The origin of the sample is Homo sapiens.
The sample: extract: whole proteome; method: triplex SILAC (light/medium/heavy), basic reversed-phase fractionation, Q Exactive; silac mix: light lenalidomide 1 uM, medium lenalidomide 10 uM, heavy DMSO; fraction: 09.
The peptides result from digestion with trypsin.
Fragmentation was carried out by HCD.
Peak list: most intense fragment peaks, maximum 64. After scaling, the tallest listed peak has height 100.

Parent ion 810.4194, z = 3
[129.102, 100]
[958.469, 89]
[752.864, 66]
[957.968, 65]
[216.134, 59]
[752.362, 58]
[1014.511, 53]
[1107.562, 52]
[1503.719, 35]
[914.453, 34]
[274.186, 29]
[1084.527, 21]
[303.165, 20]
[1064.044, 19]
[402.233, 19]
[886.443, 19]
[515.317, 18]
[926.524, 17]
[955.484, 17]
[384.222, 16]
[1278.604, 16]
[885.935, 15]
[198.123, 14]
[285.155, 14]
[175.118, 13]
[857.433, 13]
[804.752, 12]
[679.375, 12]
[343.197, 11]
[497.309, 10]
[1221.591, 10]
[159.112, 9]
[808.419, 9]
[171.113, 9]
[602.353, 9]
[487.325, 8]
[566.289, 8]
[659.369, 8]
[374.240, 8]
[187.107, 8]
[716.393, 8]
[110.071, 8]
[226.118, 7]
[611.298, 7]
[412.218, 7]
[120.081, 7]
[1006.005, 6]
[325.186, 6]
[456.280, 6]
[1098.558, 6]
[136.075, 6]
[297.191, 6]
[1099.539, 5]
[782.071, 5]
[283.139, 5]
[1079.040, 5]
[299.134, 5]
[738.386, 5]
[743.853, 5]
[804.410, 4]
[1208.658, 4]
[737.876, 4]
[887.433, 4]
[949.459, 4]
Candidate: SKSVLSGGPLPQGHEFELYEVR
Estimated confidence: confident
Modified residues: none | Formula: C109H169N29O34 | Explained intensity: 86% | Cleavages seen: 17 of 21 | Protein: Carbonic anhydrase-related protein (CA8, P35219) | Residues: 95-116 | Taxon: Homo sapiens | Neutral mass: 2428.236 Da
Matched peaks:
ion	m/z
y1	175.118
y2	274.186
y4	566.289
y5	679.375
y6	808.419
y7	955.484
y8	1084.527
y9	1221.591
y9++	611.298
y10	1278.604
y12	1503.719
y12++	752.362
y14++	857.433
y15++	885.935
y16++	914.453
y17++	957.968
y18++	1014.511
y19++	1064.044
y20++	1107.562
b2	216.134
b3	303.165
b4	402.233
b5	515.317
b6	602.353
b7	659.369
b8	716.393
b10	926.524
b13	1208.658
b15++	737.876
y12-NH3++	743.853
y17-NH3++	949.459
y18-NH3++	1006.005
y20-H2O++	1098.558
b2-H2O	198.123
b3-H2O	285.155
b4-H2O	384.222
b5-H2O	497.309
a4	374.240
a5	487.325
precursor-H2O+++	804.410
internal-SV-CO	159.112
internal-SV	187.107
internal-PQ	226.118
internal-PQG	283.139
internal-SGGP	299.134
internal-GGPL	325.186
immonium H	110.071
immonium F	120.081
immonium Y	136.075
y12++ iso1	752.864
precursor-H2O+++ iso1	804.752
y15++ iso1	886.443
y17++ iso1	958.469